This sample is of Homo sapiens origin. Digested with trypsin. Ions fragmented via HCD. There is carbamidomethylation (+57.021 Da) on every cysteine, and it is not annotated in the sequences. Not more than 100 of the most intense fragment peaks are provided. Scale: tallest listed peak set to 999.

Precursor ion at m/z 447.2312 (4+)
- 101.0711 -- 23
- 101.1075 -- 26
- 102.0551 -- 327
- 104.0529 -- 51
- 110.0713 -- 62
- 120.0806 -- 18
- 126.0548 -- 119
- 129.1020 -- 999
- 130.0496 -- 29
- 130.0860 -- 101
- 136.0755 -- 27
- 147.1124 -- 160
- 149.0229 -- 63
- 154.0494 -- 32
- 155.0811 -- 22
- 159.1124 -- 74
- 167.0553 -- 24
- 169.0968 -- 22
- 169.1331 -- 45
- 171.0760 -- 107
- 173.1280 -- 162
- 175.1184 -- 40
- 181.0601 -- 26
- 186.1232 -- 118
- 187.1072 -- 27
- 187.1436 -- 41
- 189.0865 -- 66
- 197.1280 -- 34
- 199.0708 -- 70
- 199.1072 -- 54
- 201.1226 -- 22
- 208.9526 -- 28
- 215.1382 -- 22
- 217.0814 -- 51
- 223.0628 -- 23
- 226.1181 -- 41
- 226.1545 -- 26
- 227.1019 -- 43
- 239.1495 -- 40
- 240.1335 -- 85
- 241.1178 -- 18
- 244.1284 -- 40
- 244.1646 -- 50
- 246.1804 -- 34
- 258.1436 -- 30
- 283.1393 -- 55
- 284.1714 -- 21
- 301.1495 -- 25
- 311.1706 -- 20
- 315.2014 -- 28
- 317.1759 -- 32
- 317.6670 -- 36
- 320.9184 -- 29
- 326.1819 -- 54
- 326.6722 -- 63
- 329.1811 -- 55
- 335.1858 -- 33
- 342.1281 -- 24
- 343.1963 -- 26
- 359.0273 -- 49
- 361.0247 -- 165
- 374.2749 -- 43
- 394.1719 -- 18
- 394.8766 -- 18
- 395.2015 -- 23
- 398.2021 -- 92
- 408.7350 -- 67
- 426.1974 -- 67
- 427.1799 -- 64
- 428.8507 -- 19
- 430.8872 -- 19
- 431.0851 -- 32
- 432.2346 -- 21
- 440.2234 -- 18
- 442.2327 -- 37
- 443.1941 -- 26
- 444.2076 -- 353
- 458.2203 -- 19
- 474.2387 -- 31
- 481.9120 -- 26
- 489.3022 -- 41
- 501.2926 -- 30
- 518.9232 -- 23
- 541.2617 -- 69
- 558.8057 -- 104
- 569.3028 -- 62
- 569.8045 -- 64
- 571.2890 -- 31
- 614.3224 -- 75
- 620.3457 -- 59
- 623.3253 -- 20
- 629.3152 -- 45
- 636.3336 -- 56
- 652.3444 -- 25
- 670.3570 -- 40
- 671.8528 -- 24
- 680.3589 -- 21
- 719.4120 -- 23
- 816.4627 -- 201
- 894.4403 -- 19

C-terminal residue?
That is lysine (K).

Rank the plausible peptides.
1. KEADPEDGKPVMDKVK | 0.99

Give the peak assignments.
  147.1124 y1
  246.1804 y2
  374.2749 y3
  489.3022 y4
  620.3457 y5
  719.4120 y6
  816.4627 y7
  408.7350 y7++
  501.2926 y9++
  558.8057 y10++
  623.3253 y11++
  671.8528 y12++
  258.1436 b2
  329.1811 b3
  444.2076 b4
  541.2617 b5
  129.1020 y1-H2O
  130.0860 y1-NH3
  614.3224 y11-H2O++
  240.1335 b2-H2O
  241.1178 b2-NH3
  311.1706 b3-H2O
  426.1974 b4-H2O
  427.1799 b4-NH3
  101.1075 a1
  301.1495 int(DGK)
  342.1281 int(DPE)
  343.1963 int(DKV)
  398.2021 int(DGKP)
  443.1941 int(PVMD)
  474.2387 int(VMDK)
  571.2890 int(PVMDK)
  670.3570 int(PVMDKV)
  102.0551 Imm-E
  104.0529 Imm-M

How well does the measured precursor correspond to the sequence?
The mass error is -1.2 ppm, as the calculated m/z is 447.2317.

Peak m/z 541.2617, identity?
The annotation at m/z 541.2617 is b5, which stands for the first 5 residues (KEADP), charge 1+.

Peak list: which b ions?
b2, b3, b4 and b5.